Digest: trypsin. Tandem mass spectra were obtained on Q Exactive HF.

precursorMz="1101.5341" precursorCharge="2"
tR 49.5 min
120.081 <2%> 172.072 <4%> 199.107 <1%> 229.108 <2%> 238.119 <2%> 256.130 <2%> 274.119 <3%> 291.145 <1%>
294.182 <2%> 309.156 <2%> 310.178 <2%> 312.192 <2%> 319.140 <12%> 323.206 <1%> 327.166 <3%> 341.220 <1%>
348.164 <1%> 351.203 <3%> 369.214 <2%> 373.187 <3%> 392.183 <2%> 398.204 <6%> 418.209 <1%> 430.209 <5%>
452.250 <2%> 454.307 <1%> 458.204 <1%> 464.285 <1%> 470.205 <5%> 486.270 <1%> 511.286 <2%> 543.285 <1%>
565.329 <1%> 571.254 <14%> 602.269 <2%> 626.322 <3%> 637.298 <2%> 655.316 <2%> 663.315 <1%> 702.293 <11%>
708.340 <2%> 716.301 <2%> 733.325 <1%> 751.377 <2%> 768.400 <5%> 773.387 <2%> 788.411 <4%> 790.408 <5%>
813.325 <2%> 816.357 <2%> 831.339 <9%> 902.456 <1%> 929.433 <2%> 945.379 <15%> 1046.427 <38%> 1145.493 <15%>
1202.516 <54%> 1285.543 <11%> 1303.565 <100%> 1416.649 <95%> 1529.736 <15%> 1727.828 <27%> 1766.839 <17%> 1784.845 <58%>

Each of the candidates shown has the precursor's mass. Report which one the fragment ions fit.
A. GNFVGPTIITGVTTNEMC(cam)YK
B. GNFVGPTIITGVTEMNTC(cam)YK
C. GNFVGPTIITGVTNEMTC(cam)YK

GNFVGPTIITGVTNEMTC(cam)YK, labeled C. Matched b and y ions stand at 14 for A, 15 for B and 17 for C.

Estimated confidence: 0.99
What each peak is: 120.081 imm. F, 172.072 b2, 199.107 int(PT), 238.119 int(GPT-H2O), 256.130 int(GPT), 291.145 a3, 294.182 int(PTI-H2O), 310.178 y2, 312.192 int(PTI), 319.140 b3, 369.214 int(GPTI), 418.209 b4, 458.204 b5-NH3, 470.205 y3, 571.254 y4, 655.316 b7-H2O, 702.293 y5, 768.400 b8-H2O, 813.325 y6-H2O, 831.339 y6, 945.379 y7, 1046.427 y8, 1145.493 y9, 1202.516 y10, 1285.543 y11-H2O, 1303.565 y11, 1416.649 y12, 1529.736 y13, 1727.828 y15, 1766.839 y16-H2O, 1784.845 y16